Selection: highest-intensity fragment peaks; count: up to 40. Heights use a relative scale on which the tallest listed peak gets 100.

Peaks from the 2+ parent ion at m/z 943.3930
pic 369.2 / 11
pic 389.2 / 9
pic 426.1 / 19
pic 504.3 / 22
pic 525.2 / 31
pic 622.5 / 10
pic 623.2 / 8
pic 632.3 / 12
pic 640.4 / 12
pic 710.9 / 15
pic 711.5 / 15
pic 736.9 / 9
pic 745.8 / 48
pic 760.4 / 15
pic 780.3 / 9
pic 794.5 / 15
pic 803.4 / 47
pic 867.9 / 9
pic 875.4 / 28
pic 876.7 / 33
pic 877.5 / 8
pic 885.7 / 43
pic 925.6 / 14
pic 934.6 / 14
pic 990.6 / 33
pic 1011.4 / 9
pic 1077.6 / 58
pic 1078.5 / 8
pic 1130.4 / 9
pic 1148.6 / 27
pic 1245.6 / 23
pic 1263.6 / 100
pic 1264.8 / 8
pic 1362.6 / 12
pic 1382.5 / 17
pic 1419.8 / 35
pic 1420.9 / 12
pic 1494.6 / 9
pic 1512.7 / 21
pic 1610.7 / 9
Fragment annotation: 389.2 = y3 | 504.3 = y4 | 632.3 = y5 | 760.4 = y6 | 875.4 = y7 | 990.6 = y8 | 1077.6 = y9 | 1148.6 = y10 | 1263.6 = y11 | 1362.6 = y12 | 1419.8 = y13 | 745.8 = y14^2 | 803.4 = y15^2 | 623.2 = b6 | 1011.4 = b10 | 1382.5 = b13 | 1610.7 = b15 | 1245.6 = y11-H2O | 736.9 = y14-H2O^2 | 794.5 = y15-H2O^2 | 369.2 = b4-H3PO4 | 426.1 = b5-H3PO4 | 525.2 = b6-H3PO4 | 640.4 = b7-H3PO4 | 711.5 = b8-H3PO4 | 1512.7 = b15-H3PO4 | 934.6 = prec-H2O^2 | 1078.5 = y9 M+1 | 1264.8 = y11 M+1 | 1420.9 = y13 M+1
ID: S[Phospho]IDAGVDASDDQQDITR (confidence 99%)
Modifications: phosphorylation on S1
Monoisotopic mass: 1884.7738 Da
Matched intensity: 81%
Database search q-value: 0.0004
Residues whose order the peaks leave open: S1-I2, T16-R17

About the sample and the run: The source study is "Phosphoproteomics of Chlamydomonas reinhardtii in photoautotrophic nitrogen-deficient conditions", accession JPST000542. Proteins were digested with trypsin. The peptides were measured on LTQ Orbitrap. MS2 resolution: low (0.5 m/z tolerance).